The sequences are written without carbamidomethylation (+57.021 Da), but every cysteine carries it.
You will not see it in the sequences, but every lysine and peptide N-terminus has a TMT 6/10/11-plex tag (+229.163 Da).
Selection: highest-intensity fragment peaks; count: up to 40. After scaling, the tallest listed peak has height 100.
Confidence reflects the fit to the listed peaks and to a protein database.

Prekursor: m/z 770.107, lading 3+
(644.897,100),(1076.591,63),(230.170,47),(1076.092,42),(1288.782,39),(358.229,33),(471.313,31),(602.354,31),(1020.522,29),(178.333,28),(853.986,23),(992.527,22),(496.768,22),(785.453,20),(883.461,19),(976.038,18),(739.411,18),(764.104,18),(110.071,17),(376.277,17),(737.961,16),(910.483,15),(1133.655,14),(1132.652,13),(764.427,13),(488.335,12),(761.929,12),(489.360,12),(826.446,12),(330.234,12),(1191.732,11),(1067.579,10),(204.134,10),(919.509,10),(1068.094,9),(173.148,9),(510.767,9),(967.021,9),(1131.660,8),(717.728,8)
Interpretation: QLMHSGHPSEKEIK
Conf.: firm, 99%
Monoisotopic mass: 2307.2978 Da
Intensity explained: 69%
Cleavages seen: 11 of 13
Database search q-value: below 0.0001
Taxon: Homo sapiens
Neutral mass: 2307.299 Da
Explained peaks: 376.277 (y1), 489.360 (y2), 488.335 (y4++), 1191.732 (y6), 1288.782 (y7), 644.897 (y7++), 785.453 (y10++), 853.986 (y11++), 919.509 (y12++), 976.038 (y13++), 358.229 (b1), 471.313 (b2), 602.354 (b3), 739.411 (b4), 826.446 (b5), 883.461 (b6), 1020.522 (b7), 510.767 (b7++), 910.483 (b12++), 967.021 (b13++), 330.234 (a1), 992.527 (a7), 764.104 (prec-H2O+++), 764.427 (prec-NH3+++), 110.071 (Imm-H), 230.170 (tag ion)

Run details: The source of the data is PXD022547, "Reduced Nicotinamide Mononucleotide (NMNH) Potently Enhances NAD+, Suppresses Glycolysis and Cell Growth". The sample derives from Homo sapiens. Sample details: material: cultured cells. Protease: trypsin. For these measurements the instrument was Orbitrap Fusion Lumos and fragmentation was done by HCD.